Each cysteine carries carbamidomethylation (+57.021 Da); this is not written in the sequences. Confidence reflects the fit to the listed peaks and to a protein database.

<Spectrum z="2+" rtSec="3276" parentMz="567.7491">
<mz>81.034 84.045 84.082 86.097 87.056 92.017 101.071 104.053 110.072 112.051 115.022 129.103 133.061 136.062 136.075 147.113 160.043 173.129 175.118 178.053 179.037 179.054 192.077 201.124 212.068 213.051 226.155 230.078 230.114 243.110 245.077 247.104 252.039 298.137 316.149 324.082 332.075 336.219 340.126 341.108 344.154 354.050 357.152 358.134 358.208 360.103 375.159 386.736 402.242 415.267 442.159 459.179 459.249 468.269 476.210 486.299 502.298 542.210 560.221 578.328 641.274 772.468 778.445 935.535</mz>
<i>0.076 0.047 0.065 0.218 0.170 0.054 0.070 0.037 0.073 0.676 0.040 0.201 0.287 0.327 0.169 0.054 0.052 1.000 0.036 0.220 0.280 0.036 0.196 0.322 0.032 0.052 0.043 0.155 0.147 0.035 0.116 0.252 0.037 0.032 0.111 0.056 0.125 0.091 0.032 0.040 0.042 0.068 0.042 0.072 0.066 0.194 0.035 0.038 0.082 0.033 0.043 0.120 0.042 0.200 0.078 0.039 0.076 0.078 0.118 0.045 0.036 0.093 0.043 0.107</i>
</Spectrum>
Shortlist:
  SIDEDVTQNN [99%]
Calculated mass: 1133.4837 Da
Precursor error: -0.0 ppm
Backbone bonds with an ion: 7 of 9
Order taken from the database: S1-I2, E4-D5
Fragment ions: 133.06 = y1; 247.10 = y2; 375.16 = y3; 476.21 = y4; 201.12 = b2; 316.15 = b3; 560.22 = b5; 230.08 = y2-NH3; 357.15 = y3-H2O; 358.13 = y3-NH3; 459.18 = y4-NH3; 298.14 = b3-H2O; 542.21 = b5-H2O; 641.27 = b6-H2O; 173.13 = a2; 344.15 = int. TQN; 360.10 = int. DED; 84.05 = immonium E-H2O; 86.10 = immonium L/I; 87.06 = immonium N; 101.07 = immonium Q

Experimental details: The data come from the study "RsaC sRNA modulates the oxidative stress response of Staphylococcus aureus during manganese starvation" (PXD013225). The sample material stems from Staphylococcus aureus. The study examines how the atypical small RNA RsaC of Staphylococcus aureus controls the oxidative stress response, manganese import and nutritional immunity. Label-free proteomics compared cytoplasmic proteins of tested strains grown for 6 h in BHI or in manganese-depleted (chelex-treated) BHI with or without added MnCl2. The sample was digested using trypsin.